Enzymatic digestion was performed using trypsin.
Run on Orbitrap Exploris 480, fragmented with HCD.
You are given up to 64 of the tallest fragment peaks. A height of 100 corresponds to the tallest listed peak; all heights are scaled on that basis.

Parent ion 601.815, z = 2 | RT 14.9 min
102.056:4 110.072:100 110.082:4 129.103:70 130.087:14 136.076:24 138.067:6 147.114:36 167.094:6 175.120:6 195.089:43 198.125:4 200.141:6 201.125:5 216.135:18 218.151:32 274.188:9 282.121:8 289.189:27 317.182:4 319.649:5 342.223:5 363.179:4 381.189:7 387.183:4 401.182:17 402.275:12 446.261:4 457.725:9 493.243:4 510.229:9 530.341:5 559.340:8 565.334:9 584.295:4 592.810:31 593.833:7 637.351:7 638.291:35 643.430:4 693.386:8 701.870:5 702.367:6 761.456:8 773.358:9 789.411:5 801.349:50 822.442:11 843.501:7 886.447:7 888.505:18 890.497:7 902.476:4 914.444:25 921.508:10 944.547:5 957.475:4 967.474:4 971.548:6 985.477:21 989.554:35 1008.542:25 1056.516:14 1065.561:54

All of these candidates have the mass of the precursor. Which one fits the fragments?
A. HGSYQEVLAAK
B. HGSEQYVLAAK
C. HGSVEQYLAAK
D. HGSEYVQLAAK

C fits best.

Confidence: 99%
Ion assignments: 102.056 Imm-E, 110.072 Imm-H, 129.103 y1-H2O, 130.087 y1-NH3, 136.076 Imm-Y, 147.114 y1, 167.094 a2, 195.089 b2, 200.141 y2-H2O, 201.125 y2-NH3, 218.151 y2, 282.121 b3, 289.189 y3, 319.649 b6++, 363.179 b4-H2O, 381.189 b4, 401.182 b7++, 402.275 y4, 457.725 b8++, 493.243 b9++, 510.229 b5, 565.334 y5, 592.810 parent-H2O++, 638.291 b6, 773.358 a7, 801.349 b7, 822.442 y7, 886.447 a8, 914.444 b8, 921.508 y8, 967.474 b9-H2O, 985.477 b9, 1008.542 y9, 1056.516 b10, 1065.561 y10